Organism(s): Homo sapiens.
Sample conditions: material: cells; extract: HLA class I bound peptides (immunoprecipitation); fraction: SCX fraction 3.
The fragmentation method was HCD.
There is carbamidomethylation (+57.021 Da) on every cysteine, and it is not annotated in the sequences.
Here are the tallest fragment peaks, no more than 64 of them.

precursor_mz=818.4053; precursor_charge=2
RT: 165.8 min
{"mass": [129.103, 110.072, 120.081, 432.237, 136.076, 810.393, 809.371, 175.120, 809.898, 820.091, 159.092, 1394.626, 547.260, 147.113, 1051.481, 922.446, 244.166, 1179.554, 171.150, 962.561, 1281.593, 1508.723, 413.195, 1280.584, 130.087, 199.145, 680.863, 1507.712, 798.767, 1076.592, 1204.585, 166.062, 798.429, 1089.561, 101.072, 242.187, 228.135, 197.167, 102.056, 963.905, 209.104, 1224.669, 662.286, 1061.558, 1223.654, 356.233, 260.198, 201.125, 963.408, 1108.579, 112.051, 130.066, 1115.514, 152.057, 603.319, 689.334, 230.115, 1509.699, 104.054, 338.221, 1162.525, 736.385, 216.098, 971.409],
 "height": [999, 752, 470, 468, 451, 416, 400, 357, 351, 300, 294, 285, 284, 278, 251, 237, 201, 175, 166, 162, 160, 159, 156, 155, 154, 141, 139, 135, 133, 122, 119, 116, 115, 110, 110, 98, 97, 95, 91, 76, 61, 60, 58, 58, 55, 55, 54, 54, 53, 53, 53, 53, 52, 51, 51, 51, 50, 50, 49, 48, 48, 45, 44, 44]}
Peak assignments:
120.08: immonium F
432.24: y3
810.39: parent-NH3^2 M+1
809.37: y6
175.12: y1
809.90: parent-NH3^2
159.09: immonium W
1394.63: y11
547.26: y4
1051.48: y8
922.45: y7
1179.55: y9
1281.59: y10 M+1
1508.72: y12 M+1
1280.58: y10
1507.71: y12
1204.59: b10
1089.56: b9
101.07: immonium Q
242.19: b2
102.06: immonium E
662.29: y5
356.23: b3
338.22: b3-H2O
1162.53: y9-NH3
Best hit: KLNTQEIFDDWAR
Assignment confidence: probable
Modifications: none | Formula: C73H110N20O23 | Calculated mass: 1634.8053 Da | Intensity explained: 48% | Source protein: Cytoplasmic dynein 1 heavy chain 1 (DYNC1H1, Q14204) | Position in protein: 692-704 | Protein's organism: Homo sapiens | Neutral mass: 1634.796 Da | Residues the ladder does not order: W11-A12